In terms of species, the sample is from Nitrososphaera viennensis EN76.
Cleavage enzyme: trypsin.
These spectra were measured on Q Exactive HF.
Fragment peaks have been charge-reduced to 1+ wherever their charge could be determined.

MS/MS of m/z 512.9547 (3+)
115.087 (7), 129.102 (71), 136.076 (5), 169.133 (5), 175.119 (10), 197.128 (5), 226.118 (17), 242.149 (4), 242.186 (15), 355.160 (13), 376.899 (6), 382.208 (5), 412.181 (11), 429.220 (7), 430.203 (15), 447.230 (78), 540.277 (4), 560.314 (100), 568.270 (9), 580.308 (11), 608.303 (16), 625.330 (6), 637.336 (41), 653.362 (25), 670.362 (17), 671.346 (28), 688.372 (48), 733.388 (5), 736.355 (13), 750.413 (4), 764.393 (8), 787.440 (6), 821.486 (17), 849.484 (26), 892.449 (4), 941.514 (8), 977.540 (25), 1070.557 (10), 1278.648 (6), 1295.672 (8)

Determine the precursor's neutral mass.
That works out to 1535.842 Da: (m/z − 1.00728) × 3.

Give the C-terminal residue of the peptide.
Residue: arginine (R).

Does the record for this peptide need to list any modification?
No modifications to list.

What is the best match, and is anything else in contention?
IKPQEGPVQIQGSR
How sure: almost certain, 98%

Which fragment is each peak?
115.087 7 n/a
129.102 71 n/a
136.076 5 n/a
169.133 5 int PV-CO
175.119 10 y1
197.128 5 int PV
226.118 17 int PQ
242.149 4 int QI
242.186 15 b2
355.160 13 int PQE
376.899 6 n/a
382.208 5 int GPVQ
412.181 11 int PQEG
429.220 7 y4-H2O
430.203 15 y4-NH3
447.230 78 y4
540.277 4 n/a
560.314 100 y5
568.270 9 n/a
580.308 11 n/a
608.303 16 int PQEGPV
625.330 6 n/a
637.336 41 n/a
653.362 25 b6
670.362 17 y6-H2O
671.346 28 y6-NH3
688.372 48 y6
733.388 5 b7-NH3
736.355 13 n/a
750.413 4 b7
764.393 8 n/a
787.440 6 y7
821.486 17 a8
849.484 26 b8
892.449 4 n/a
941.514 8 y9
977.540 25 b9
1070.557 10 y10
1278.648 6 y12-NH3
1295.672 8 y12

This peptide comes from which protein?
Peptidase (NVIE_000010, A0A060HLW8), residues 118 to 131.

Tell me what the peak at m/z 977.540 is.
The ion at m/z 977.540 is b9, corresponding to the first 9 residues (IKPQEGPVQ), charge 1+.

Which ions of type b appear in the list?
b2, b6, b7, b8 and b9.

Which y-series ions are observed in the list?
y1, y4, y5, y6, y7, y9, y10 and y12.